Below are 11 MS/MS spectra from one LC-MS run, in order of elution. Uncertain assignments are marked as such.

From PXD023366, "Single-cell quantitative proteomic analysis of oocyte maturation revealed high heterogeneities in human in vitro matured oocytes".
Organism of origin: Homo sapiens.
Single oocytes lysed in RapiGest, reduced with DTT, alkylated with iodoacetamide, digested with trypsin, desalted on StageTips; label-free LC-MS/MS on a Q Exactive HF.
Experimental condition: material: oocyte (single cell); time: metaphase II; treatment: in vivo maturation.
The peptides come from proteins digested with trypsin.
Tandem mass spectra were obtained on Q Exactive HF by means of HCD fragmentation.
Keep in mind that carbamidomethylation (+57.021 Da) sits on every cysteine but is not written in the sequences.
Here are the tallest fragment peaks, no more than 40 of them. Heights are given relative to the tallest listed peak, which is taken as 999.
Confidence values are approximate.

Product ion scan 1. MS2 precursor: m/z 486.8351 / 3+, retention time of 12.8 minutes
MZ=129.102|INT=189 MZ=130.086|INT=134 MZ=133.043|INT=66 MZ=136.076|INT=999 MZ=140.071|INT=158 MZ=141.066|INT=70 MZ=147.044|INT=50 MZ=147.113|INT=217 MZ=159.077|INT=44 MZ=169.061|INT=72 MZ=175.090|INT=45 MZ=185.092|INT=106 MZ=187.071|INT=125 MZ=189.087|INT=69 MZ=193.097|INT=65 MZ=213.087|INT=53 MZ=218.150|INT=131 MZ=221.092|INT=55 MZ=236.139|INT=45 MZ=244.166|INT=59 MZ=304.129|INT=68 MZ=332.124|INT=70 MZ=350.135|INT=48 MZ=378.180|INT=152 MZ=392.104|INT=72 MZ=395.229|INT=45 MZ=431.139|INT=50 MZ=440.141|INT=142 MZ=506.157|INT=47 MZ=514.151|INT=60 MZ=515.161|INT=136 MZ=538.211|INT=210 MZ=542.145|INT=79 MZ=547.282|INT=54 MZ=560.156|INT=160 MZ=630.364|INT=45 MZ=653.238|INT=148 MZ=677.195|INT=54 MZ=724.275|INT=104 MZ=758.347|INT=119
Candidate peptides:
1. ETYGEMADCCAK, carrying an aluminium ion in place of three protons (+23.958 Da) at an undetermined site | fairly confident, 90%
Observed mass: 1457.483 Da
Interpreted peaks: {"129.102": "y1-H2O", "130.086": "y1-NH3", "133.043": "C(cam) immonium", "136.076": "Y immonium", "147.113": "y1", "159.077": "internal-GE-CO", "169.061": "internal-GE-H2O", "187.071": "internal-GE", "193.097": "internal-YG-CO", "213.087": "b2-H2O", "218.150": "y2", "221.092": "internal-YG", "332.124": "internal-YGE-H2O", "350.135": "internal-YGE", "378.180": "y3", "392.104": "internal-CCA", "431.139": "y7-H2O^2+", "440.141": "y7^2+", "538.211": "y4", "677.195": "y5"}

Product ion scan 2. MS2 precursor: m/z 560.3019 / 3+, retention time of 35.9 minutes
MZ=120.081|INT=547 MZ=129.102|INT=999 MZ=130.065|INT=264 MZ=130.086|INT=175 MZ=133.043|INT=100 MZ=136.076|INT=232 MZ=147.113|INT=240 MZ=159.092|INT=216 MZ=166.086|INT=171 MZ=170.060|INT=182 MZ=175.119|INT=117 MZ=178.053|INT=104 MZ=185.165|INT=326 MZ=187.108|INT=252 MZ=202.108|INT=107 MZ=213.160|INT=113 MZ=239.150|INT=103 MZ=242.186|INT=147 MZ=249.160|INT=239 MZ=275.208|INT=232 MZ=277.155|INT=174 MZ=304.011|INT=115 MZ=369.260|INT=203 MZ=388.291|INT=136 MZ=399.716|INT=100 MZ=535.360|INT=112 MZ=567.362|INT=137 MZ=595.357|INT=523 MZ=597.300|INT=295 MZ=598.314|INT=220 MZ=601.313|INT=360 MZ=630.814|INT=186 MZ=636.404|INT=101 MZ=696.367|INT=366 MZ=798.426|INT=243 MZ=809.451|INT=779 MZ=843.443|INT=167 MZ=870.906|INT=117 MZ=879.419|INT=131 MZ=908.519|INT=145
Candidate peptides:
1. PSTVVPAQTPWDKPR | doubtful, 30%
Observed mass: 1677.884 Da
Interpreted peaks: {"159.092": "W immonium", "175.119": "y1", "399.716": "y6^2+", "598.314": "y10^2+", "798.426": "y6"}

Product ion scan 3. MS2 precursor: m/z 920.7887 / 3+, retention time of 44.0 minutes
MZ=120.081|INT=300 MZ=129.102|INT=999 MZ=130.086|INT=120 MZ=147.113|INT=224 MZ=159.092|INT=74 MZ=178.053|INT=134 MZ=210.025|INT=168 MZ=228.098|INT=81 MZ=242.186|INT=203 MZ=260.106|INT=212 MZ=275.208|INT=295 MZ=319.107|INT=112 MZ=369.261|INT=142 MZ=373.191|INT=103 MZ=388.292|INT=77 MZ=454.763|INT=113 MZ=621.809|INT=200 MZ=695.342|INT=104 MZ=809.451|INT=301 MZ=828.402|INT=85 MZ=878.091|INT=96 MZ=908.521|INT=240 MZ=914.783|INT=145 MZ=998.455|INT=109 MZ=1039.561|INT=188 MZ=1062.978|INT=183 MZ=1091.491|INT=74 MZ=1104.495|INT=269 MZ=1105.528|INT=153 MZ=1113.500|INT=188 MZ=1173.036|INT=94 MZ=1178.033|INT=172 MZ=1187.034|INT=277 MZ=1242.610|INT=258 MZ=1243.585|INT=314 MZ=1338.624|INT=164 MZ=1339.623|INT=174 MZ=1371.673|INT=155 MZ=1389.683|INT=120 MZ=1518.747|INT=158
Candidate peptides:
1. LVRPEVDVMCTAFHDNE[Dehydrated]ETFLKK | tentative, 40%
2. LVRPEVDVMCTAFHD[Dehydrated]NEETFLKK | tentative, 40%
3. LVRPEVDVMCTAFHDNEE[Dehydrated]TFLKK | doubtful, 5%
The doubt is over which residue is modified.
Observed mass: 2759.344 Da
Interpreted peaks (first sequence): {"120.081": "F immonium", "129.102": "y1-H2O", "130.086": "y1-NH3", "147.113": "y1", "242.186": "internal-LK", "275.208": "y2", "369.261": "b3", "388.292": "y3", "454.763": "b8^2+", "621.809": "y10^2+", "695.342": "y11^2+", "809.451": "b7", "828.402": "b14^2+", "908.521": "b8", "914.783": "precursor-H2O^3+", "998.455": "b17^2+", "1039.561": "b9", "1062.978": "b18^2+", "1104.495": "b19-H2O^2+", "1113.500": "b19^2+", "1178.033": "b20-H2O^2+", "1187.034": "b20^2+", "1242.610": "y10", "1243.585": "b21^2+", "1371.673": "b12", "1389.683": "y11", "1518.747": "b13"}

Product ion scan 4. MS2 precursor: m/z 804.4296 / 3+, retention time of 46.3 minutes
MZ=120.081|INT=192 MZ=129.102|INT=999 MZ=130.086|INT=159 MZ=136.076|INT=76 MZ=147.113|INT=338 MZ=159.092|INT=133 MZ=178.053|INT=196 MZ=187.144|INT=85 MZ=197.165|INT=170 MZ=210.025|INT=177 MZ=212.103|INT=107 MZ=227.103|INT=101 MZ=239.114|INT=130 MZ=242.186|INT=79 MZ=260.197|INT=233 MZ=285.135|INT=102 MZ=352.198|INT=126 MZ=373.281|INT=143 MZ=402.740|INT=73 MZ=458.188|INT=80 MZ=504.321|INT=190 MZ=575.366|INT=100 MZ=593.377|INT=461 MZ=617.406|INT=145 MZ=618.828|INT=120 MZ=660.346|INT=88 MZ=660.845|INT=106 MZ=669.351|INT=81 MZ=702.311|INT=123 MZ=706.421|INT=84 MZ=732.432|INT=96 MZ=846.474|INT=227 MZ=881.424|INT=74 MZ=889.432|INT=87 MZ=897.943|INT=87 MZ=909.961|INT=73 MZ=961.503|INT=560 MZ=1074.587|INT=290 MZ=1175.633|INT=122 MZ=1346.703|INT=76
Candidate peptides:
1. KIITHPNFNGNTLDNDIMLIK | confident, 99%
Elemental formula: C107H175N29O32S | Monoisotopic mass: 2410.2679 Da | Observed mass: 2410.267 Da
Interpreted peaks: {"120.081": "F immonium", "129.102": "y1-H2O", "130.086": "y1-NH3", "147.113": "y1", "187.144": "y3^2+", "212.103": "internal-PN", "239.114": "internal-TH", "242.186": "b2", "260.197": "y2", "352.198": "internal-ITH", "373.281": "y3", "402.740": "b7^2+", "458.188": "internal-LDND", "504.321": "y4", "575.366": "b5-H2O", "593.377": "b5", "617.406": "y5", "618.828": "b11^2+", "660.346": "b12-H2O^2+", "660.845": "b12-NH3^2+", "669.351": "b12^2+", "732.432": "y6", "846.474": "y7", "889.432": "b16-NH3^2+", "897.943": "b16^2+", "909.961": "y16^2+", "961.503": "y8", "1074.587": "y9", "1175.633": "y10", "1346.703": "y12"}

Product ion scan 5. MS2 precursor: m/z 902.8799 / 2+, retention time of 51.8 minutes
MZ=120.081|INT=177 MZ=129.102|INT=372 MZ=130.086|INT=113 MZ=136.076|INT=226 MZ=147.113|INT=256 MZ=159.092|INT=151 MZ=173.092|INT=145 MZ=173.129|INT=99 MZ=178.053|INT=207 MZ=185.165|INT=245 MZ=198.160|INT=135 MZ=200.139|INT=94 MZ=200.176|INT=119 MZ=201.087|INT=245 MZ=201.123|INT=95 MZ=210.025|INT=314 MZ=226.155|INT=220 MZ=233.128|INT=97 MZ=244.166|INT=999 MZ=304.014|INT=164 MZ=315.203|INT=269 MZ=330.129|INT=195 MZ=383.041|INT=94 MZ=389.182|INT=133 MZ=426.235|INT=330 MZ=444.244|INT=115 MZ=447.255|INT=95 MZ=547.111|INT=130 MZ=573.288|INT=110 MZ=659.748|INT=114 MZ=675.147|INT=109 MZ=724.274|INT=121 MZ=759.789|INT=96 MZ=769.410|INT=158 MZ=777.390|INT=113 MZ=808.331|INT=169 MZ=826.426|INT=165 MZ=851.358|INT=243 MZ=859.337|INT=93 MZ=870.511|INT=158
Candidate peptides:
1. AEEYEFLTPVEEAPK + an iron(III) ion in place of three protons (+52.911 Da) (site open) | fairly confident, 90%
Observed mass: 1803.745 Da
Interpreted peaks: {"120.081": "F immonium", "129.102": "y1-H2O", "130.086": "y1-NH3", "136.076": "Y immonium", "147.113": "y1", "173.092": "a2", "201.087": "b2", "226.155": "y2-H2O", "244.166": "y2", "315.203": "y3", "330.129": "internal-EEA", "383.041": "b3", "426.235": "y4-H2O", "444.244": "y4", "573.288": "y5", "675.147": "b5", "769.410": "y7"}

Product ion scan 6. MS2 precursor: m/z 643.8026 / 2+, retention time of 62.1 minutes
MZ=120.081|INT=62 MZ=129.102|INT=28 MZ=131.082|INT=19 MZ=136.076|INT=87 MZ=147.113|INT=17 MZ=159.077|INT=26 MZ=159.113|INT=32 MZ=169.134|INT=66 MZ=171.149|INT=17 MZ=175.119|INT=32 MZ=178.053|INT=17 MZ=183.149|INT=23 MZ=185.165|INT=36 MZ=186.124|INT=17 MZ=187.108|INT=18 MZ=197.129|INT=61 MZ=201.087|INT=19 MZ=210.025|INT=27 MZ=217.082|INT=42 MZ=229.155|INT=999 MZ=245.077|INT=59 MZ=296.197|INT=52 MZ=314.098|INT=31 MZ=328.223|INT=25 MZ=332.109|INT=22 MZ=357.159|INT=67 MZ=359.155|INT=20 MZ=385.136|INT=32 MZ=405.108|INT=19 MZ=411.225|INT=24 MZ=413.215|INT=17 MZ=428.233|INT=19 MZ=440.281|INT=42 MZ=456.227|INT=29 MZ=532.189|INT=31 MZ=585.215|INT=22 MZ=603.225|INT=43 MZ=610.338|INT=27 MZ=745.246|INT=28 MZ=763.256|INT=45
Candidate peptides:
1. DESAEACPVVPL | confident, 99%
Elemental formula: C54H87N13O21S | Monoisotopic mass: 1285.5860 Da | Observed mass: 1285.591 Da
Interpreted peaks: {"131.082": "internal-SA-CO", "159.077": "internal-SA", "169.134": "internal-PV-CO", "197.129": "internal-PV", "201.087": "internal-AE", "217.082": "a2", "229.155": "y2", "245.077": "b2", "296.197": "internal-PVV", "314.098": "b3-H2O", "328.223": "y3", "332.109": "b3", "357.159": "internal-CPV", "359.155": "internal-SAEA", "385.136": "b4-H2O", "456.227": "internal-CPVV", "532.189": "b5", "585.215": "b6-H2O", "603.225": "b6", "745.246": "b7-H2O", "763.256": "b7"}

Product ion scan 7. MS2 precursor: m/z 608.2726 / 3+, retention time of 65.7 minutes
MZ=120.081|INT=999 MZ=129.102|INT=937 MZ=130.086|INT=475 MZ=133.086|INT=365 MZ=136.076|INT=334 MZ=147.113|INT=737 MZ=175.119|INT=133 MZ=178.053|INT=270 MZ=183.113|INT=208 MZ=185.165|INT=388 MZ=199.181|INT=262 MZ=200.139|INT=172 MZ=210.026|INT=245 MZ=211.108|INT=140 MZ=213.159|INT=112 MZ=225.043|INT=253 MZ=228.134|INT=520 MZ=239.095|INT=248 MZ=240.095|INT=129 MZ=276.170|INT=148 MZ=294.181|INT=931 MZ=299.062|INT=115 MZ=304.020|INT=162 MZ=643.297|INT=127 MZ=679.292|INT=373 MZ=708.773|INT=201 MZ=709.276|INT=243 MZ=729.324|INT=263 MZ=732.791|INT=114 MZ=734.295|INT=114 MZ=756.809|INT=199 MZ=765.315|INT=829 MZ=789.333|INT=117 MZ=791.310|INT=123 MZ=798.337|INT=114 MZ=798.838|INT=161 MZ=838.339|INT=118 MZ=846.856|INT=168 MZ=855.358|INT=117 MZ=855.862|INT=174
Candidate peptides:
1. LNLEAINYMAADGDFK with a calcium ion in place of two protons (+37.947 Da); the site is not settled | tentative, 40%
Observed mass: 1821.796 Da
Interpreted peaks: {"120.081": "F immonium", "129.102": "y1-H2O", "130.086": "y1-NH3", "136.076": "Y immonium", "147.113": "y1", "200.139": "a2", "211.108": "b2-NH3", "228.134": "b2", "276.170": "y2-H2O", "294.181": "y2", "732.791": "y13-H2O^2+", "789.333": "y14-H2O^2+", "798.337": "y14^2+", "798.838": "y14^2+ isotope", "855.358": "y15^2+", "855.862": "y15^2+ isotope"}

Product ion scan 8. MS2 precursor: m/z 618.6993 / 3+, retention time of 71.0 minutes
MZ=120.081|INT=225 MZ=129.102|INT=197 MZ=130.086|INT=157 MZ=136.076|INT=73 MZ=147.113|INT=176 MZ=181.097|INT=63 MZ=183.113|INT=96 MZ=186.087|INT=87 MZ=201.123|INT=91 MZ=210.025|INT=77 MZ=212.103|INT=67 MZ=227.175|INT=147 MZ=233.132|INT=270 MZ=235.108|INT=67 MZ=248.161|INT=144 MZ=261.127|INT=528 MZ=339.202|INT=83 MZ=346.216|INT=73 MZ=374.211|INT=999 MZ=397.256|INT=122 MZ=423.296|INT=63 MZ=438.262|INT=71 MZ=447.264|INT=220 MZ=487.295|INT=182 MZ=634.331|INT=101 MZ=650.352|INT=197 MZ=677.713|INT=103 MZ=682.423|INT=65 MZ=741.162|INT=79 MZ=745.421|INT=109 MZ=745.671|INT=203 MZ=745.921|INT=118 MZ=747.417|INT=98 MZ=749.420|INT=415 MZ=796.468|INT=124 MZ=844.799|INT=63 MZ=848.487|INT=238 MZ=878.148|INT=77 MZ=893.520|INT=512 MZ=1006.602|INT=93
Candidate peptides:
1. D[Dehydrated]ITPLQVVLPNTALHLK | tentative, 50%
2. DIT[Dehydrated]PLQVVLPNTALHLK | tentative, 40%
The doubt is over which residue is modified.
Observed mass: 1853.076 Da
Interpreted peaks (first sequence): {"129.102": "y1-H2O", "130.086": "y1-NH3", "147.113": "y1", "183.113": "a2", "339.202": "internal-PLQ", "397.256": "y3", "438.262": "y8-H2O^2+", "447.264": "y8^2+", "634.331": "internal-PNTALH", "650.352": "b6", "682.423": "y6", "749.420": "b7", "796.468": "y7", "848.487": "b8", "893.520": "y8", "1006.602": "y9"}

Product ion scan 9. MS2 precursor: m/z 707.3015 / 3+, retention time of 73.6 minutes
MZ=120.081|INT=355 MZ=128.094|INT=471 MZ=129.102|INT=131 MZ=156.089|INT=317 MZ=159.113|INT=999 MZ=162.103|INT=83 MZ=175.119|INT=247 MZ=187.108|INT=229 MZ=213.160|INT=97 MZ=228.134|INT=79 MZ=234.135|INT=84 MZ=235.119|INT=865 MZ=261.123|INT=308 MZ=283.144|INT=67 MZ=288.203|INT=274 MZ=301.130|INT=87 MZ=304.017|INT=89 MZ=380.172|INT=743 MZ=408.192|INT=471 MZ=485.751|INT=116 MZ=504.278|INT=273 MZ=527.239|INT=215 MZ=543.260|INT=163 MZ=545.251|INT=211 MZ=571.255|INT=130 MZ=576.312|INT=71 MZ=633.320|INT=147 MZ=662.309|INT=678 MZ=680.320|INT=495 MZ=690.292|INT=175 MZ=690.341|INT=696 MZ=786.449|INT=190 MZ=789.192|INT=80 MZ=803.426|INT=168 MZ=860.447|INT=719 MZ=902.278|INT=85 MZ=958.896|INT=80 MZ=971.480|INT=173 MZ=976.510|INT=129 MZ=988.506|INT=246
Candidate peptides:
1. SVFDGDDLMVQGLGESELR with an iron(III) ion in place of three protons (+52.911 Da) (unlocalised) | fairly confident, 90%
Observed mass: 2118.883 Da
Interpreted peaks: {"120.081": "F immonium", "159.113": "a2", "175.119": "y1", "187.108": "b2", "228.134": "internal-VQ", "288.203": "y2", "485.751": "y9-H2O^2+", "504.278": "y4", "633.320": "y5", "690.341": "y6", "789.192": "b7", "803.426": "y7", "860.447": "y8", "902.278": "b8", "971.480": "y9-NH3", "988.506": "y9"}

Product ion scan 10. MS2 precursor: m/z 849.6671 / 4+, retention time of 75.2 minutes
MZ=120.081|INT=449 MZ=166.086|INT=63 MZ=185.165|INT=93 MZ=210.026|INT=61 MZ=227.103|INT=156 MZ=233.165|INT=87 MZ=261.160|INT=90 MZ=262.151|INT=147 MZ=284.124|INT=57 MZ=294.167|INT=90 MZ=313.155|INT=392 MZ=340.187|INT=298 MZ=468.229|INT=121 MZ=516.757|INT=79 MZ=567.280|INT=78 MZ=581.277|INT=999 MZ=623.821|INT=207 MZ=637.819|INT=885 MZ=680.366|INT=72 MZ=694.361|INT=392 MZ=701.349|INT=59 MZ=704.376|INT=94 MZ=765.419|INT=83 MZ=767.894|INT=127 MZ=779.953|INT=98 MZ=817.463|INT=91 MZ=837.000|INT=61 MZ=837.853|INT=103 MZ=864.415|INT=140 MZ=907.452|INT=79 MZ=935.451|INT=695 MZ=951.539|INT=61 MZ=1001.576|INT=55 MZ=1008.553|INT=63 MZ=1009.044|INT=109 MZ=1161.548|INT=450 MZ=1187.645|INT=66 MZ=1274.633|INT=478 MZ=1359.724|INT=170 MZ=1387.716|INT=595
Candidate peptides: no peptide assigned
Observed mass: 3394.639 Da

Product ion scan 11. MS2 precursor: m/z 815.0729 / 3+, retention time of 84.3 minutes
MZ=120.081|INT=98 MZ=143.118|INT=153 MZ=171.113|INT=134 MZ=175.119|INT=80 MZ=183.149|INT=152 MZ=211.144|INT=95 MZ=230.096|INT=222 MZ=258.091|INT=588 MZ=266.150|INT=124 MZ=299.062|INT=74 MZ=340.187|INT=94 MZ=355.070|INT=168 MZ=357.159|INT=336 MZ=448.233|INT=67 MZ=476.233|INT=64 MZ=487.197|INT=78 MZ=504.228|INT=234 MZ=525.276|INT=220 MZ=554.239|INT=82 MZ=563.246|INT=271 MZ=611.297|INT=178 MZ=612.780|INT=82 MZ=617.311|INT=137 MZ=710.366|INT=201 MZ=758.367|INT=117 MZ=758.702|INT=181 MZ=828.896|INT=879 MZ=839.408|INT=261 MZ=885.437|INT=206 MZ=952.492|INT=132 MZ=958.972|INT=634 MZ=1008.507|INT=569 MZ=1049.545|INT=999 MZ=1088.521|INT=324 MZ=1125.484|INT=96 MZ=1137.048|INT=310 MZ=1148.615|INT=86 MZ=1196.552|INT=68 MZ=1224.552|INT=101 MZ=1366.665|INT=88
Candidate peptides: unknown
Observed mass: 2442.197 Da